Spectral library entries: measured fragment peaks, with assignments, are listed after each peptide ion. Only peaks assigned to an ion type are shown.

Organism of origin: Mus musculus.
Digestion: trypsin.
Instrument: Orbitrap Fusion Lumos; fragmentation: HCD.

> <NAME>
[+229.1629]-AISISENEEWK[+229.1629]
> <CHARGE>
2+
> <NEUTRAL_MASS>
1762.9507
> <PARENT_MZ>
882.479
Ion m/z;Height;Ion
230.170;100.00;intact tag
273.212;28.96;a1
301.207;58.94;b1
376.275;31.71;y1
386.295;12.93;a2
414.291;30.83;b2
473.327;5.08;a3
483.313;9.39;b3-H2O
501.323;36.77;b3
562.354;23.01;y2
586.410;8.64;a4
614.407;11.59;b4
691.396;5.93;y3
701.439;5.85;b5
830.481;8.37;b6
934.482;4.69;y5
944.524;6.88;b7
1073.568;5.03;b8
1150.561;4.80;y7
1202.610;4.64;b9
Est. probability: 99%